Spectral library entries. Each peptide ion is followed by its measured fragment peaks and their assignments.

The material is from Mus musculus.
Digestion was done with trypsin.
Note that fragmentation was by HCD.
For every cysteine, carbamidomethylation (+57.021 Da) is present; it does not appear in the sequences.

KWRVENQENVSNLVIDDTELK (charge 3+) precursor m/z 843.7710
- m/z=102.055, h=45, assignment=E immonium
- m/z=110.072, h=103
- m/z=129.102, h=1000, assignment=y1-H2O
- m/z=130.065, h=42
- m/z=130.086, h=129, assignment=y1-NH3
- m/z=135.532, h=51
- m/z=136.076, h=115
- m/z=147.113, h=191, assignment=y1
- m/z=159.092, h=101, assignment=W immonium
- m/z=183.149, h=50
- m/z=185.165, h=109, assignment=internal-LV-CO
- m/z=186.123, h=39
- m/z=200.139, h=106, assignment=internal-NL-CO
- m/z=201.123, h=41, assignment=internal-VE-CO
- m/z=202.082, h=128, assignment=internal-SN
- m/z=213.160, h=61, assignment=internal-LV
- m/z=226.082, h=52, assignment=internal-EN-H2O
- m/z=228.134, h=65, assignment=internal-NL
- m/z=229.118, h=108, assignment=internal-VE
- m/z=231.097, h=40, assignment=internal-TE
- m/z=233.129, h=106
- m/z=235.119, h=141
- m/z=244.093, h=55, assignment=internal-EN
- m/z=247.145, h=48
- m/z=260.197, h=225, assignment=y2
- m/z=261.123, h=134
- m/z=274.155, h=53
- m/z=292.165, h=55
- m/z=315.166, h=133, assignment=internal-SNL
- m/z=363.176, h=65
- m/z=371.228, h=105, assignment=y3-H2O
- m/z=389.239, h=56, assignment=y3
- m/z=443.139, h=40
- m/z=471.250, h=59, assignment=b7²⁺
- m/z=471.283, h=99, assignment=b3
- m/z=490.286, h=174, assignment=y4
- m/z=535.774, h=54, assignment=b8²⁺
- m/z=574.236, h=40
- m/z=584.280, h=145, assignment=b9-NH3²⁺
- m/z=585.323, h=124
- m/z=592.793, h=178, assignment=b9²⁺
- m/z=605.314, h=190, assignment=y5
- m/z=619.817, h=103
- m/z=628.330, h=56
- m/z=642.326, h=63, assignment=b10²⁺
- m/z=673.303, h=52
- m/z=699.392, h=58, assignment=b5
- m/z=720.342, h=255, assignment=y6
- m/z=733.857, h=47, assignment=b12-H2O²⁺
- m/z=742.863, h=136, assignment=b12²⁺
- m/z=799.403, h=54, assignment=b13²⁺
- m/z=810.377, h=100
- m/z=813.432, h=47, assignment=b6
- m/z=833.424, h=431, assignment=y7
- m/z=932.494, h=463, assignment=y8
- m/z=941.491, h=51, assignment=b7
- m/z=947.486, h=52
- m/z=1045.572, h=148, assignment=y9
- m/z=1070.530, h=43, assignment=b8
- m/z=1159.618, h=95, assignment=y10
- m/z=1184.577, h=47, assignment=b9
- m/z=1246.644, h=130, assignment=y11
- m/z=2293.113, h=46
- m/z=2402.932, h=41
Probability: 99%

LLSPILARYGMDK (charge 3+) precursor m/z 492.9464
- m/z=101.071, h=43
- m/z=102.056, h=74
- m/z=104.053, h=81, assignment=M immonium
- m/z=110.072, h=199
- m/z=120.081, h=471
- m/z=129.103, h=360, assignment=y1-H2O
- m/z=130.087, h=289, assignment=y1-NH3
- m/z=136.076, h=186, assignment=Y immonium
- m/z=144.081, h=48
- m/z=147.113, h=338, assignment=y1
- m/z=157.097, h=329, assignment=internal-SP-CO
- m/z=159.092, h=39
- m/z=167.082, h=53, assignment=internal-SP-H2O
- m/z=173.129, h=322, assignment=internal-LS-CO
- m/z=183.149, h=573, assignment=internal-PI-CO
- m/z=185.092, h=315, assignment=internal-SP
- m/z=195.077, h=44
- m/z=199.181, h=1000, assignment=a2
- m/z=201.124, h=250, assignment=internal-LS
- m/z=209.092, h=38
- m/z=211.144, h=222, assignment=internal-PI
- m/z=226.119, h=55
- m/z=227.176, h=294, assignment=b2
- m/z=229.118, h=39
- m/z=253.166, h=48
- m/z=260.197, h=42
- m/z=262.140, h=138, assignment=y2
- m/z=270.193, h=37
- m/z=280.165, h=101, assignment=internal-LSP-H2O
- m/z=298.176, h=179, assignment=internal-LSP
- m/z=314.208, h=42, assignment=b3
- m/z=324.229, h=38, assignment=internal-PIL
- m/z=407.270, h=54
- m/z=411.261, h=45, assignment=b4
- m/z=450.202, h=47, assignment=y4
- m/z=477.248, h=107, assignment=y8²⁺
- m/z=483.761, h=49
- m/z=533.789, h=97, assignment=y9²⁺
- m/z=582.316, h=234, assignment=y10²⁺
- m/z=613.265, h=73, assignment=y5
- m/z=625.831, h=122, assignment=y11²⁺
- m/z=630.824, h=39
- m/z=694.298, h=98
- m/z=712.309, h=112
- m/z=729.319, h=60
- m/z=769.367, h=73, assignment=y6
- m/z=807.382, h=254
- m/z=813.531, h=103
- m/z=823.376, h=48, assignment=y7-NH3
- m/z=825.392, h=169
- m/z=840.403, h=371, assignment=y7
- m/z=843.362, h=55
- m/z=902.491, h=39
- m/z=920.465, h=142
- m/z=935.479, h=60, assignment=y8-H2O
- m/z=936.465, h=92, assignment=y8-NH3
- m/z=938.475, h=68
- m/z=953.488, h=624, assignment=y8
- m/z=961.529, h=39
- m/z=1017.521, h=73
- m/z=1035.527, h=40
- m/z=1066.573, h=246, assignment=y9
- m/z=1104.553, h=58
- m/z=1163.629, h=59, assignment=y10
Probability: 99%

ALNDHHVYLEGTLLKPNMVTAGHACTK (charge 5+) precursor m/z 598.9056
- m/z=102.055, h=74, assignment=E immonium
- m/z=104.053, h=156, assignment=M immonium
- m/z=110.072, h=467, assignment=H immonium
- m/z=129.102, h=1000, assignment=y1-H2O
- m/z=130.086, h=70, assignment=y1-NH3
- m/z=136.076, h=680, assignment=Y immonium
- m/z=147.113, h=88, assignment=y1
- m/z=157.134, h=982, assignment=a2
- m/z=185.129, h=200, assignment=b2
- m/z=199.181, h=87
- m/z=212.103, h=353, assignment=internal-PN
- m/z=215.139, h=171, assignment=internal-TL
- m/z=242.186, h=142, assignment=internal-LK
- m/z=243.134, h=100, assignment=internal-LE
- m/z=248.160, h=122, assignment=y2
- m/z=249.160, h=203, assignment=internal-YL-CO
- m/z=254.150, h=191, assignment=internal-GTL-H2O
- m/z=266.124, h=78, assignment=internal-AGH
- m/z=272.160, h=88, assignment=internal-GTL
- m/z=277.154, h=82, assignment=internal-YL
- m/z=308.647, h=160, assignment=y5²⁺
- m/z=337.159, h=127, assignment=y6²⁺
- m/z=343.143, h=249, assignment=internal-PNM
- m/z=344.662, h=65, assignment=b6²⁺
- m/z=349.125, h=68
- m/z=355.197, h=67
- m/z=367.136, h=66, assignment=internal-NDH
- m/z=372.676, h=79, assignment=y7²⁺
- m/z=380.198, h=110
- m/z=383.192, h=109
- m/z=383.667, h=84
- m/z=394.196, h=99, assignment=b7²⁺
- m/z=408.191, h=220, assignment=y3
- m/z=423.200, h=121, assignment=y8²⁺
- m/z=426.212, h=75
- m/z=438.210, h=83
- m/z=440.209, h=76
- m/z=442.212, h=78, assignment=internal-PNMV
- m/z=461.730, h=123
- m/z=471.238, h=86, assignment=internal-KPNM
- m/z=475.727, h=165, assignment=b8²⁺
- m/z=479.228, h=343, assignment=y4
- m/z=504.195, h=155, assignment=internal-NDHH
- m/z=532.270, h=77, assignment=b9²⁺
- m/z=551.258, h=73, assignment=b5
- m/z=575.266, h=70
- m/z=596.791, h=84, assignment=b10²⁺
- m/z=603.263, h=176
- m/z=616.288, h=149, assignment=y5
- m/z=617.283, h=68
- m/z=643.802, h=205, assignment=y12²⁺
- m/z=660.321, h=110, assignment=a6
- m/z=666.820, h=150, assignment=b12-H2O²⁺
- m/z=673.308, h=350, assignment=y6
- m/z=688.315, h=301, assignment=b6
- m/z=707.850, h=106, assignment=y13²⁺
- m/z=744.345, h=293, assignment=y7
- m/z=766.325, h=113
- m/z=787.384, h=245, assignment=b7
- m/z=845.393, h=609, assignment=y8
- m/z=879.412, h=102
- m/z=944.462, h=132, assignment=y9
- m/z=950.448, h=116, assignment=b8
- m/z=1286.599, h=206, assignment=y12
Probability: 99%

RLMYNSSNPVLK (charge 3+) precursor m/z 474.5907
- m/z=100.359, h=47
- m/z=116.464, h=50
- m/z=120.081, h=490
- m/z=129.102, h=255, assignment=y1-H2O
- m/z=130.087, h=181, assignment=y1-NH3
- m/z=134.953, h=77
- m/z=134.958, h=59
- m/z=136.076, h=647, assignment=Y immonium
- m/z=143.118, h=342
- m/z=147.113, h=97, assignment=y1
- m/z=160.312, h=45
- m/z=169.134, h=186
- m/z=174.087, h=60
- m/z=185.165, h=1000
- m/z=196.852, h=78
- m/z=197.129, h=112
- m/z=213.160, h=175
- m/z=216.583, h=57
- m/z=218.851, h=45
- m/z=225.171, h=51
- m/z=228.663, h=49, assignment=y4²⁺
- m/z=242.197, h=49, assignment=a2
- m/z=253.166, h=90, assignment=b2-NH3
- m/z=260.196, h=329, assignment=y2
- m/z=261.102, h=45
- m/z=270.193, h=189, assignment=b2
- m/z=275.110, h=46
- m/z=345.224, h=252
- m/z=368.211, h=83
- m/z=373.238, h=185, assignment=a3
- m/z=401.233, h=563, assignment=b3
- m/z=456.319, h=205, assignment=y4
- m/z=505.200, h=51
- m/z=536.301, h=270, assignment=a4
- m/z=564.296, h=289, assignment=b4
- m/z=588.345, h=257
- m/z=592.430, h=59
- m/z=607.318, h=388
- m/z=657.393, h=57, assignment=y6
- m/z=678.338, h=288, assignment=b5
- m/z=735.414, h=749
- m/z=739.442, h=56
- m/z=1091.446, h=56
- m/z=1224.125, h=58
- m/z=1336.014, h=67
- m/z=1336.218, h=68
- m/z=1387.128, h=57
Probability: 99%

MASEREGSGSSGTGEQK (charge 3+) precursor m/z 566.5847
- m/z=101.071, h=188, assignment=Q immonium
- m/z=102.055, h=205, assignment=E immonium
- m/z=104.053, h=1000, assignment=M immonium
- m/z=110.072, h=70
- m/z=113.071, h=31
- m/z=127.087, h=72
- m/z=129.066, h=123
- m/z=129.103, h=698, assignment=y1-H2O
- m/z=130.069, h=502
- m/z=130.087, h=296, assignment=y1-NH3
- m/z=135.122, h=32
- m/z=136.107, h=35
- m/z=141.066, h=38, assignment=internal-AS-H2O
- m/z=145.043, h=66
- m/z=145.061, h=91, assignment=internal-GS
- m/z=147.113, h=342, assignment=y1
- m/z=158.064, h=106
- m/z=159.077, h=115, assignment=internal-AS
- m/z=175.090, h=887, assignment=a2
- m/z=187.072, h=136, assignment=internal-EG
- m/z=198.087, h=33
- m/z=203.085, h=254, assignment=b2
- m/z=226.119, h=64
- m/z=239.150, h=102
- m/z=240.134, h=206
- m/z=257.161, h=251, assignment=y2-H2O
- m/z=258.145, h=530, assignment=y2-NH3
- m/z=261.156, h=32
- m/z=275.172, h=274, assignment=y2
- m/z=288.119, h=36, assignment=internal-ASE
- m/z=373.183, h=32, assignment=internal-SER
- m/z=461.237, h=177, assignment=y4
- m/z=560.571, h=76
- m/z=562.284, h=63, assignment=y5
- m/z=619.304, h=189, assignment=y6
- m/z=627.319, h=67
- m/z=646.760, h=82
- m/z=647.264, h=99
- m/z=656.335, h=83
- m/z=697.288, h=106
- m/z=703.297, h=61
- m/z=706.338, h=146, assignment=y7
- m/z=711.285, h=107
- m/z=711.783, h=132
- m/z=730.321, h=32
- m/z=739.327, h=82, assignment=y15-H2O²⁺
- m/z=739.824, h=85, assignment=y15-NH3²⁺
- m/z=743.368, h=54
- m/z=748.334, h=378, assignment=y15²⁺
- m/z=765.842, h=38
- m/z=772.321, h=33
- m/z=774.846, h=90, assignment=y16-H2O²⁺
- m/z=783.853, h=288, assignment=y16²⁺
- m/z=793.364, h=31, assignment=y8
- m/z=850.388, h=63, assignment=y9
- m/z=861.366, h=79
- m/z=872.407, h=84
- m/z=877.371, h=67
- m/z=986.453, h=33
- m/z=987.427, h=58
- m/z=992.410, h=34, assignment=b10
- m/z=1092.447, h=32
- m/z=1221.498, h=111
- m/z=1292.531, h=78
Probability: 99%